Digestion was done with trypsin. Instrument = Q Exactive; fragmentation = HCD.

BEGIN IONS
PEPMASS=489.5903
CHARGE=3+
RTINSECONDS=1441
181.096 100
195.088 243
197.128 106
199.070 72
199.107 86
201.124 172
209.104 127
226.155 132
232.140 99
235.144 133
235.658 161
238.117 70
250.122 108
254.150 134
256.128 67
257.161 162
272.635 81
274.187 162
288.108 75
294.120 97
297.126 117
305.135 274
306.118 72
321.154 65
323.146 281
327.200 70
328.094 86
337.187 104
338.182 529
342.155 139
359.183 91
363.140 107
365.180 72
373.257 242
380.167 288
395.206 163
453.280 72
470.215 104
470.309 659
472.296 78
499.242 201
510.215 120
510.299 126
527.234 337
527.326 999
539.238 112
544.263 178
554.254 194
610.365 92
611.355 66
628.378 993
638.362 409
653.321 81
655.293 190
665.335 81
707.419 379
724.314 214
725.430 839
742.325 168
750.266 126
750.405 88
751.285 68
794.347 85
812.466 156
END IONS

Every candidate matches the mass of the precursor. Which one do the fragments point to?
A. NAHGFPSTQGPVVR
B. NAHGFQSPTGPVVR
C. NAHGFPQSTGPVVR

B; NAHGFQSPTGPVVR. Totals of matched b and y ions: 8 for A, 13 for B and 9 for C.

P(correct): 99%
Assignments: 181.096 PT-H2O internal, 195.088 HG internal, 197.128 PV internal, 199.107 PT internal, 209.104 AH internal, 235.658 y4²⁺, 238.117 PTG-H2O internal, 254.150 GPV internal, 256.128 PTG internal, 257.161 y2-NH3, 274.187 y2, 305.135 b3-H2O, 306.118 b3-NH3, 323.146 b3, 342.155 HGF internal, 363.140 b4-NH3, 373.257 y3, 380.167 b4, 453.280 y4-NH3, 470.215 HGFQ internal, 470.309 y4, 499.242 a5, 510.215 b5-NH3, 510.299 y5-NH3, 527.234 b5, 527.326 y5, 539.238 b11-NH3²⁺, 610.365 y6-H2O, 611.355 y6-NH3, 628.378 y6, 655.293 b6, 707.419 y7-H2O, 724.314 b7-H2O, 725.430 y7, 742.325 b7, 812.466 y8